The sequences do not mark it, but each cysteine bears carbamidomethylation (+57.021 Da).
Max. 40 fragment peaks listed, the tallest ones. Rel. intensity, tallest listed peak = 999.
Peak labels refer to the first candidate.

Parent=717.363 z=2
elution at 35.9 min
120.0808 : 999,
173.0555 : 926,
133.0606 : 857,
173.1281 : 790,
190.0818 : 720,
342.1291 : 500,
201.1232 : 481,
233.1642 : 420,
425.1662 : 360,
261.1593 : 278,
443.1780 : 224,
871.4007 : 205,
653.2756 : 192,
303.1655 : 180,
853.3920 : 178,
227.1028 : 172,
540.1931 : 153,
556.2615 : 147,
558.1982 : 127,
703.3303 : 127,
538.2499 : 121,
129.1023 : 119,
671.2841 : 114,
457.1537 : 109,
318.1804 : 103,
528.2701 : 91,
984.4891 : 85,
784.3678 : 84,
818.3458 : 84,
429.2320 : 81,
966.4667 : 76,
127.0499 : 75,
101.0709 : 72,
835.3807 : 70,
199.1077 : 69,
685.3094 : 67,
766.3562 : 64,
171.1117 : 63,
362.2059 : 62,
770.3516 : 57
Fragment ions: 133.0606 is y1 +N, 190.0818 is y2 +G, 303.1655 is y3 +I, 201.1232 is b2 +TV, 429.2320 is b4 +ID, 770.3516 is b7 +PED, 871.4007 is b8 +T, 984.4891 is b9 +I, 173.0555 is y2-NH3, 853.3920 is b8-H2O, 966.4667 is b9-H2O, 173.1281 is a2, 171.1117 is int IG, 199.1077 is int PE-CO, 227.1028 is int PE, 233.1642 is int IF-CO, 261.1593 is int IF, 318.1804 is int FIG, 342.1291 is int DPE, 362.2059 is int TIF, 443.1780 is int PEDT, 457.1537 is int DPED, 556.2615 is int PEDTI, 703.3303 is int PEDTIF, 120.0808 is imm(F)
Possible peptides:
1) TVIDPEDTIFIGN, probability 0.99
Modifications: none; Monoisotopic mass: 1432.7086 Da; Explained intensity: 82%; Backbone bonds with an ion: 8 of 12; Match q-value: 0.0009; Peptide ends: one end was not made by the enzyme

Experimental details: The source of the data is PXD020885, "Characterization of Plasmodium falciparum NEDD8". The sample was obtained from Saccharomyces cerevisiae. Proteolytic enzyme: trypsin. Instrument = Q Exactive HF; fragmentation = HCD.